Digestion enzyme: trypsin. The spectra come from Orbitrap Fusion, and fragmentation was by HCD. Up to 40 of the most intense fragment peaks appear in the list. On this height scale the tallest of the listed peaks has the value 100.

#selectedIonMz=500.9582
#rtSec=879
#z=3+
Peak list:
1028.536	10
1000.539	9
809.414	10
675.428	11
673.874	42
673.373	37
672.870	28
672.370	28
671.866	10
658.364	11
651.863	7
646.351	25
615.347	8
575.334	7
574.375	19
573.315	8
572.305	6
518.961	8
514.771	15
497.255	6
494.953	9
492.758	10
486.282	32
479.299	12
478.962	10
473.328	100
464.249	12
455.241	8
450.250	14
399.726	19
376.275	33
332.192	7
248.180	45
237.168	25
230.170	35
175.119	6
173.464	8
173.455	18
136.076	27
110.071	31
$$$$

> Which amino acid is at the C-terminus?
Lysine (K)

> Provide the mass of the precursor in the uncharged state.
Multiplying (m/z − 1.00728) by 3 gives a neutral mass of 1499.853 Da.

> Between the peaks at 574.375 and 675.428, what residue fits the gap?
The gap comes to 101.053. The residue that fits is threonine (T), residue mass 101.048.

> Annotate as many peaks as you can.
376.275 -> y1 | 473.328 -> y2 | 237.168 -> y2++ | 574.375 -> y3 | 675.428 -> y4 | 332.192 -> b3++ | 464.249 -> b5++ | 1028.536 -> b6 | 514.771 -> b6++ | 646.351 -> b3-NH3 | 809.414 -> b4-NH3 | 455.241 -> b5-H2O++ | 1000.539 -> a6 | 494.953 -> p-H2O+++ | 136.076 -> Y immonium | 230.170 -> whole tag

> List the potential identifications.
[TMT6plex]-RYNYTTPK[TMT6plex], very high, 99%

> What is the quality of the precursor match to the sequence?
m/z calculated: 500.9573. Resulting error: +1.7 ppm.

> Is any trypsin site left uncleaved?
1, on the C-terminal side of R1.